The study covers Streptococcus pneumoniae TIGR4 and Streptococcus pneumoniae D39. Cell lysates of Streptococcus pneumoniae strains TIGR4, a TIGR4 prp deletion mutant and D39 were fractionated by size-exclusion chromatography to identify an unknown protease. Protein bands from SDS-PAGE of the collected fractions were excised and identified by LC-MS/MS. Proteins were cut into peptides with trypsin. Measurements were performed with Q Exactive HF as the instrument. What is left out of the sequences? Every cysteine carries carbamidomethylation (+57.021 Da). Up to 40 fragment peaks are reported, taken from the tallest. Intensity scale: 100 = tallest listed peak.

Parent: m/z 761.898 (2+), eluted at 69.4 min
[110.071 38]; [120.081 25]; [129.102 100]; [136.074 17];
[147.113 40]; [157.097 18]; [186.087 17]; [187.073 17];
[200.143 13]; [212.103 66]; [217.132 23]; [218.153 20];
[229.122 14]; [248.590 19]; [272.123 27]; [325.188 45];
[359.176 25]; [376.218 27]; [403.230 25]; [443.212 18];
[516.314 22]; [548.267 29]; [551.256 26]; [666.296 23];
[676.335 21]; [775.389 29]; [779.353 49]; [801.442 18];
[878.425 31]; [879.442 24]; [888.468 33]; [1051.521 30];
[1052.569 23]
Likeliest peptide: FPNLYIVQGDGTAK
Certainty: near certain, 99%
Calculated mass: 1521.7827 Da
Bonds covered: 8 of 13
Protein: Trk system potassium uptake protein TrkA (SPD_0430, A0A0H2ZLN5)
Species: Streptococcus pneumoniae
Measured neutral mass: 1521.781 Da
Fragment assignments: 120.08: imm. F | 129.10: y1-H2O+ | 136.07: imm. Y | 147.11: y1+ | 217.13: a2+ | 218.15: y2+ | 325.19: internal-PNL | 359.18: b3+ | 376.22: y4+ | 548.27: y6+ | 676.34: y7+ | 775.39: y8+ | 888.47: y9+